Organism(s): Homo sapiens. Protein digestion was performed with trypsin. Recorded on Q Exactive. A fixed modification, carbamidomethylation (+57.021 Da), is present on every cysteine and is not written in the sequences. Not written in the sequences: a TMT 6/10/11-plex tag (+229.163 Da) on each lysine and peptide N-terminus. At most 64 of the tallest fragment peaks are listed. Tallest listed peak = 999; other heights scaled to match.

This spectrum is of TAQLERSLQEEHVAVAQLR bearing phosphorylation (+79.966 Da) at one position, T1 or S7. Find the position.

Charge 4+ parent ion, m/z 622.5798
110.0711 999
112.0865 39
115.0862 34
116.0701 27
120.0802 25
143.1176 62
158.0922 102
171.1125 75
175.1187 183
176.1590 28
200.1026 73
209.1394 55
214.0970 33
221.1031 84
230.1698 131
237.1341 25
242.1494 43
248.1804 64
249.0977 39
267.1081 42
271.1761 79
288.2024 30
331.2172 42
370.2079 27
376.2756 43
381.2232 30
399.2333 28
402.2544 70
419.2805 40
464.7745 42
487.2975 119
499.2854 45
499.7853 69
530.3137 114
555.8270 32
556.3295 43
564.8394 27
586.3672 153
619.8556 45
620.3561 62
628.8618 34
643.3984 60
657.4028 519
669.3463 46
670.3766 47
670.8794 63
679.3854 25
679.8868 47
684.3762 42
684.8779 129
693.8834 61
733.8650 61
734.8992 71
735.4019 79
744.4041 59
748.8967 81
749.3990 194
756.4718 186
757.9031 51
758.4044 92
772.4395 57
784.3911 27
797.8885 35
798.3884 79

It sits on S7: TAQLERS(+79.97)LQEEHVAVAQLR. There is a fit between b2 at 402.2544, b3 at 530.3137 and b4 at 643.3984 and S7, and none between b2 at 402.2544, b3 at 530.3137 and b4 at 643.3984 and T1.

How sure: confident
Explained peaks: 110.0711 H immonium | 112.0865 R-NH3 immonium | 143.1176 int VA-CO | 158.0922 y1-NH3 | 171.1125 int VA | 175.1187 y1 | 200.1026 int AQ | 209.1394 int HV-CO | 230.1698 tag ion | 237.1341 int HV | 242.1494 int QL | 249.0977 int EH-H2O | 267.1081 int EH | 271.1761 y2-NH3 | 288.2024 y2 | 331.2172 b1 | 370.2079 int AVAQ | 399.2333 y3-NH3 | 402.2544 b2 | 464.7745 b6++ | 487.2975 y4 | 499.2854 b7-H3PO4++ | 530.3137 b3 | 555.8270 b8-H3PO4++ | 556.3295 b8-H3PO4++ isotope | 586.3672 y5 | 619.8556 b9-H3PO4++ | 620.3561 b9-H3PO4++ isotope | 643.3984 b4 | 657.4028 y6 | 684.3762 b10-H3PO4++ | 748.8967 b11-H3PO4++ | 756.4718 y7 | 772.4395 b5 | 797.8885 b11++